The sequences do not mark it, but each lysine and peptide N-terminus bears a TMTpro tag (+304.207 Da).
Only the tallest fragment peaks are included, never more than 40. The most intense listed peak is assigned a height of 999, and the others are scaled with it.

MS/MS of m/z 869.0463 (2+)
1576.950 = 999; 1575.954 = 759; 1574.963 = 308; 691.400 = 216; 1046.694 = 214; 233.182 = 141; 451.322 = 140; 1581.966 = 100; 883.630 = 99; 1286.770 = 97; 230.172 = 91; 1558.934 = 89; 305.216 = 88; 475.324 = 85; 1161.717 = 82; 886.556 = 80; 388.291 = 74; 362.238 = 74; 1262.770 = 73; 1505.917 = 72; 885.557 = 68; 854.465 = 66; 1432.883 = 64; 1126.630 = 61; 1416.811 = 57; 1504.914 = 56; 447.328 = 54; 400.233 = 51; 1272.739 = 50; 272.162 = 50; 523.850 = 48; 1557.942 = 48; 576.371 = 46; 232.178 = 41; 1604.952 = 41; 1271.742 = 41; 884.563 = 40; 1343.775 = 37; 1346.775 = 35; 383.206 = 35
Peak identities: 305.22 = intact tag, 362.24 = b1, 447.33 = a2, 451.32 = y1, 475.32 = b2, 576.37 = b3, 691.40 = b4, 854.47 = b5, 883.63 = y2, 1046.69 = y3, 1161.72 = y4, 1262.77 = y5, 1286.77 = b6
Suggested sequence: GITDYKK - near certain
Chemical formula: C61[13C]21H136N12[15N]6O21
Precursor mass error: +7.3 ppm
Intensity explained: 27%
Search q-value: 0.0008
Taxon: Mus musculus
Precursor neutral mass: 1736.078 Da

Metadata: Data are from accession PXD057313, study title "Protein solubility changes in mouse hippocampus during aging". The material is from Mus musculus. Conditions of this sample: run type: fraction series; material: hippocampus; fraction: 11. The sample was digested using trypsin. Tandem mass spectra were obtained on Orbitrap Exploris 480 by means of HCD fragmentation.